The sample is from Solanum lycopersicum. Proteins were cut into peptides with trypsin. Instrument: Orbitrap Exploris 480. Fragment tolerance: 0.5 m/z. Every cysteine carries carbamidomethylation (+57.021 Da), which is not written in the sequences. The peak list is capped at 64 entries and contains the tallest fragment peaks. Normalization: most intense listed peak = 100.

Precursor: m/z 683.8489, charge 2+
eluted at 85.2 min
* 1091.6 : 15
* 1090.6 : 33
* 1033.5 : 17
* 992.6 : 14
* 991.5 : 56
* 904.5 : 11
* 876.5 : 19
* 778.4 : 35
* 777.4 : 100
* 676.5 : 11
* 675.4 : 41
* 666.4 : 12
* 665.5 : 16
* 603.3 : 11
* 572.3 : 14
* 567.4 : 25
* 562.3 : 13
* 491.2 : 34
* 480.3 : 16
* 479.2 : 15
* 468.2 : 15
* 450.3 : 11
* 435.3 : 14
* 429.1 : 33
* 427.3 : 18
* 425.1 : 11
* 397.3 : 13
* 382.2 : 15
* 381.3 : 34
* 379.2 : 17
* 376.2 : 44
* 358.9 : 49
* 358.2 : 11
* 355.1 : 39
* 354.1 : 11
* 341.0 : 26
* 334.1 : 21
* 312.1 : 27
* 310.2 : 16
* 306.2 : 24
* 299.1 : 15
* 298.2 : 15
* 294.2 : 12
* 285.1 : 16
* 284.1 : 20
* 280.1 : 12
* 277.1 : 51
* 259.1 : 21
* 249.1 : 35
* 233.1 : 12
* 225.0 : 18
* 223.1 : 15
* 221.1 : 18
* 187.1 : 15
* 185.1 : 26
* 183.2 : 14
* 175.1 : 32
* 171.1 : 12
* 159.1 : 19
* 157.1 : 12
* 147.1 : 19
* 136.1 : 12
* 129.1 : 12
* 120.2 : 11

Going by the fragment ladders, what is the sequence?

Neutral precursor mass: 1365.683 Da, from m/z 683.8489 at charge 2+.

y ions: C-terminus first, starting mass water plus a proton (19.018):
y1 147.1: +128.1 = K/Q
y2 310.2: +163.1 = Y
y3 381.3: +71.1 = A
y4 480.3: +99.0 = V
y5 567.4: +87.1 = S
y7 777.4: +210.0 = a gap that fits L/I + P (order open)
y8 876.5: +99.1 = V
y9 991.5: +115.0 = D
y10 1090.6: +99.1 = V
The whole peptide (MH+) lies 276.1 above the last y ion, matching a gap that fits E + F, or E + M(+15.99), or L/I + Y (order open)

b-ion series, N-terminus onward, starting at 1.007 (a proton):
b2 277.1: +276.1 = a gap that fits E + F, or E + M(+15.99), or L/I + Y (order open)
b3 376.2: +99.1 = V
b4 491.2: +115.0 = D

What the steps support is <276.1>VDV<210.0>SVAY(K/Q); they leave the rest open.

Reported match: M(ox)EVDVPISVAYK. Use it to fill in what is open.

Gap 276.1 -> M(ox)E (276.078)
Gap 210.0 -> PI (210.137)
Whole peptide: calculated 1365.685 Da, measured 1365.683.

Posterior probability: 99%
Assignments:
y1-H2O	129.1
imm(Y)	136.1
y1	147.1
a2	249.1
b2-H2O	259.1
b2	277.1
y2	310.2
b3-H2O	358.2
b3	376.2
y3	381.3
y4	480.3
b4	491.2
a5	562.3
y5	567.4
b5-H2O	572.3
y7	777.4
y7 iso1	778.4
y8	876.5
y9	991.5
y9 iso1	992.6
y10	1090.6
y10 iso1	1091.6